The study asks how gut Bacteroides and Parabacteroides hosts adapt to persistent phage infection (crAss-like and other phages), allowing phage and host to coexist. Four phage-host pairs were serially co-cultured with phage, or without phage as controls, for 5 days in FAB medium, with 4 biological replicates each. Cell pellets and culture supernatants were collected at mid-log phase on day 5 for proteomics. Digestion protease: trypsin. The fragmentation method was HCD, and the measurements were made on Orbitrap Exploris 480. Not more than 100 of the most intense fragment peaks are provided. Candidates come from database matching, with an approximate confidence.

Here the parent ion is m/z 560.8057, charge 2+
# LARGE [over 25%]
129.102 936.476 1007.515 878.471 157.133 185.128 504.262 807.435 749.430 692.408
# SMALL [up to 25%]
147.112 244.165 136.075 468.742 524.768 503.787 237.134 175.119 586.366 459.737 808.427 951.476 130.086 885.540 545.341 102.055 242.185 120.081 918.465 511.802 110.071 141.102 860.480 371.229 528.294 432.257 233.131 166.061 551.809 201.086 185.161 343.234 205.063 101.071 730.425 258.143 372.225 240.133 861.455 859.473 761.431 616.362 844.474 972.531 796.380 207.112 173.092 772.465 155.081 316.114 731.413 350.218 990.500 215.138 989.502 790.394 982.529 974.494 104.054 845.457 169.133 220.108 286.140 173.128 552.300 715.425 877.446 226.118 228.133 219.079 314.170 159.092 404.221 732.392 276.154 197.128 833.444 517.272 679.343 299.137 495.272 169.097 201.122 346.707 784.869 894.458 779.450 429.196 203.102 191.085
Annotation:
y1 +K	147.112
y2 +E	276.154
y3 +R	432.257
y4 +L	545.341
y5 +F	692.408
y5(2+)	346.707
y6 +D	807.435
y6(2+)	404.221
y7 +E	936.476
y7(2+)	468.742
y8 +A	1007.515
y8(2+)	504.262
b2 +IA	185.128
b3 +E	314.170
b4 +D	429.196
b7 +FLR	845.457
b8 +E	974.494
y1-H2O	129.102
y1-NH3	130.086
y2-H2O	258.143
y7-H2O	918.465
y7-H2O(2+)	459.737
y8-H2O	989.502
a2	157.133
int AE-CO	173.092
int AE	201.086
int AED	316.114
immonium E	102.055
immonium F	120.081
y8-H2O+i	990.500
Match: IAEDFLREK
Estimated probability: 99%
Chemical formula: C50H81N13O16
Precursor error: +3.9 ppm
Share of listed intensity explained: 52%
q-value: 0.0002
Precursor neutral mass: 1119.597 Da
Residues the ladder does not order: none